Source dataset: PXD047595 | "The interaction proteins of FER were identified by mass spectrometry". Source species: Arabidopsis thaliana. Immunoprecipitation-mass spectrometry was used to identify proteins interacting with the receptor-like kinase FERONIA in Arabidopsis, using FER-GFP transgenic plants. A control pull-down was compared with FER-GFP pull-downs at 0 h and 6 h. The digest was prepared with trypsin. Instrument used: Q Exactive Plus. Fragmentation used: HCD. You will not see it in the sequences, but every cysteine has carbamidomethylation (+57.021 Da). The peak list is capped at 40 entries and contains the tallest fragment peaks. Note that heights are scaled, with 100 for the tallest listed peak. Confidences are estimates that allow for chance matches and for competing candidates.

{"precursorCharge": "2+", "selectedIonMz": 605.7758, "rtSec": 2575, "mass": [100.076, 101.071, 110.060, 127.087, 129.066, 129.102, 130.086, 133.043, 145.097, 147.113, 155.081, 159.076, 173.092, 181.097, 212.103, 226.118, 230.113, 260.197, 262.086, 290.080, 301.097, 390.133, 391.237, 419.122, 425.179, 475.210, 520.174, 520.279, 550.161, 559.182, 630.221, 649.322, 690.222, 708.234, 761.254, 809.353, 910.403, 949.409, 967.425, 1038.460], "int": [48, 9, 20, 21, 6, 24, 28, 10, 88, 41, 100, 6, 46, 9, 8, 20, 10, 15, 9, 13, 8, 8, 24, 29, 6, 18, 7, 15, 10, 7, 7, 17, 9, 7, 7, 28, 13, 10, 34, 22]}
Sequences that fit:
#1 ATAGTCEEMIK - tentative, 50%
#2 ATAGTCEEMLK - tentative, 50%
Peak identities for the first candidate:
- internal AG-CO, 101.071
- internal AG, 129.066
- y1-H2O, 129.102
- y1-NH3, 130.086
- immonium C(cam), 133.043
- a2, 145.097
- y1, 147.113
- b2-H2O, 155.081
- internal GT, 159.076
- b2, 173.092
- internal TAG-H2O, 212.103
- b3-H2O, 226.118
- internal TAG, 230.113
- y2, 260.197
- internal TC, 262.086
- internal CE, 290.080
- internal EEM, 390.133
- y3, 391.237
- internal CEE, 419.122
- y8-H2O 2+, 475.210
- internal TCEE, 520.174
- y4, 520.279
- internal CEEM, 550.161
- y5, 649.322
- y6, 809.353
- y7, 910.403
- y8-H2O, 949.409
- y8, 967.425
- y9, 1038.460